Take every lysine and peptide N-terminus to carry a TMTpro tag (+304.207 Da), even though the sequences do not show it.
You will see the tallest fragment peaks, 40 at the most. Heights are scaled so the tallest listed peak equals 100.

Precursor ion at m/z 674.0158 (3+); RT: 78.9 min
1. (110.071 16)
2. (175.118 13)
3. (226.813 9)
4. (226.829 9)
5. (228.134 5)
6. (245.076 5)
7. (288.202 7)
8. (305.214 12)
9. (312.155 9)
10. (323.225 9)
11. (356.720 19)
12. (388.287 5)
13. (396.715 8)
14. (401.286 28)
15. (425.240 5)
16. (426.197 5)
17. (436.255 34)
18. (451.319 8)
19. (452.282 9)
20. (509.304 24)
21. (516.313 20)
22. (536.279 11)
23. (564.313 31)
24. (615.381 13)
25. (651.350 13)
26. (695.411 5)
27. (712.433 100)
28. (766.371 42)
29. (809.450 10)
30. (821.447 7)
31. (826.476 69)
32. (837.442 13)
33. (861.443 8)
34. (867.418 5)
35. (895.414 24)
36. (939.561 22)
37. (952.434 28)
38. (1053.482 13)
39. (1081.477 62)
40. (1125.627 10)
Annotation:
712.433: y6
826.476: y7
1081.477: b7
766.371: b4
436.255: b1
564.313: b2
952.434: b6
401.286: y3
895.414: b5
939.561: y8
516.313: y4
356.720: y6++
1053.482: a7
175.118: y1
615.381: y5
651.350: b3
305.214: intact tag
1125.627: y10
809.450: y7-NH3
312.155: int(PVD)
288.202: y2
228.134: int(IN)
245.076: int(DE)
425.240: int(PVDI)
695.411: y6-NH3
867.418: a5
426.197: int(NPVD)
Peptide matches:
1) MQSDEGEINPVDILR, probability 0.99
Molecular formula: C79[13C]7H143N21[15N]2O30S | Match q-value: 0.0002

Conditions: The proteins were cleaved with trypsin. What were the spectra measured on? Orbitrap Fusion Lumos.